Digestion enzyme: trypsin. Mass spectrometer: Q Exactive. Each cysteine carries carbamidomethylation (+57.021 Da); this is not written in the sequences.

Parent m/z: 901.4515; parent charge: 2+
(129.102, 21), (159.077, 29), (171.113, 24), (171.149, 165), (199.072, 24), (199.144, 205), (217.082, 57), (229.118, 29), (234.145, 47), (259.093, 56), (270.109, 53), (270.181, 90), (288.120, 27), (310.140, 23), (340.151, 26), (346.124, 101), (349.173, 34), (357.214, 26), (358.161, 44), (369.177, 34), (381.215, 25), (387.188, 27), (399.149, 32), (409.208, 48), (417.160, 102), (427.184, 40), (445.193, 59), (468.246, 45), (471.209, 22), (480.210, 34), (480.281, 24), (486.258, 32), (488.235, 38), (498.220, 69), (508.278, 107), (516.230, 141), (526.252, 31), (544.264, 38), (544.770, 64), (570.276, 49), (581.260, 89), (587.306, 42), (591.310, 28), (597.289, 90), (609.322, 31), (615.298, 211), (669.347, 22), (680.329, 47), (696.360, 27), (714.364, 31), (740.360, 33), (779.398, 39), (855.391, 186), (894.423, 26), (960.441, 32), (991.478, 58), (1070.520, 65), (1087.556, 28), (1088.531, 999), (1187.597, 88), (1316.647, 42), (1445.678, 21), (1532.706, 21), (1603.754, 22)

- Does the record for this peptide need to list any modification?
  Yes (deamidation on N15).

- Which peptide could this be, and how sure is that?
  1. VVASEEVPPDVVTMN(deam)SK (confidence 99%)

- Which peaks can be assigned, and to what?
  129.102 y1-H2O+; 159.077 int AS; 171.113 int VA; 171.149 a2+; 199.072 int SE-H2O; 199.144 b2+; 217.082 int SE; 229.118 int EV; 234.145 y2+; 259.093 int EE; 270.109 int ASE-H2O; 270.181 b3+; 288.120 int ASE; 310.140 int PPD; 340.151 int EEV-H2O; 346.124 int SEE; 349.173 y3+; 357.214 b4+; 358.161 int EEV; 387.188 int VASE; 409.208 int VPPD; 417.160 int ASEE; 445.193 int SEEV; 468.246 b5-H2O+; 480.210 y4+; 486.258 b5+; 508.278 int PPDVV; 544.770 y10++; 581.260 y5+; 587.306 a6+; 597.289 b6-H2O+; 609.322 int PPDVVT; 615.298 b6+; 680.329 y6+; 696.360 b7-H2O+; 714.364 b7+; 779.398 y7+; 894.423 y8+; 991.478 y9+; 1070.520 y10-H2O+; 1088.531 y10+; 1187.597 y11+; 1316.647 y12+; 1445.678 y13+; 1532.706 y14+; 1603.754 y15+

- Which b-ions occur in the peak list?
  b2, b3, b4, b5, b6 and b7.